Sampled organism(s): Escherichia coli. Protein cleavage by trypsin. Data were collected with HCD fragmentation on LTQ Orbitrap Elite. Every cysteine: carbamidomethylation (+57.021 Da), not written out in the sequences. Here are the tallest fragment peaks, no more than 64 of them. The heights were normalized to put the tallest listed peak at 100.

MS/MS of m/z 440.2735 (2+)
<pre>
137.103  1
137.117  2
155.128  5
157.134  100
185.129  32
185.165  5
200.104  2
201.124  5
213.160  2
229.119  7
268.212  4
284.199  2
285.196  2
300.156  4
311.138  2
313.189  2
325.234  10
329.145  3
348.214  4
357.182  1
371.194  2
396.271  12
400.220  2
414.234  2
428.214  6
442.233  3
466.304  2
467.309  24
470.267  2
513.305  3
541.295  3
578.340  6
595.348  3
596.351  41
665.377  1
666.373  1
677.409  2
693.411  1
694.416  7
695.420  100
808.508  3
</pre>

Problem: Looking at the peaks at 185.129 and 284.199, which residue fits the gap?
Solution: Between the peaks lies a gap of 99.070, matching valine (V), for which the residue mass is 99.068.

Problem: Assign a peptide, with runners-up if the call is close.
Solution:
* AIVEAAGLK[Label:13C(6)15N(2)] 99%

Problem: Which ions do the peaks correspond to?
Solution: 155.13 y1 | 268.21 y2 | 325.23 y3 | 396.27 y4 | 467.31 y5 | 596.35 y6 | 695.42 y7 | 348.21 y7^2 | 808.51 y8 | 185.13 b2 | 284.20 b3 | 137.12 y1-H2O | 578.34 y6-H2O | 677.41 y7-H2O | 157.13 a2 | 185.17 int IV-CO | 200.10 int AAG | 201.12 int VE-CO | 213.16 int IV | 229.12 int VE | 300.16 int VEA | 313.19 int AAGL | 329.15 int EAAG | 371.19 int VEAA

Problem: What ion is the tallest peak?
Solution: The peak at m/z 157.134 is a2: the first 2 residues (AI), charge 1+, minus CO.

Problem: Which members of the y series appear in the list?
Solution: y1, y2, y3, y4, y5, y6, y7 and y8.

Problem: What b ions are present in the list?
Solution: b2 and b3.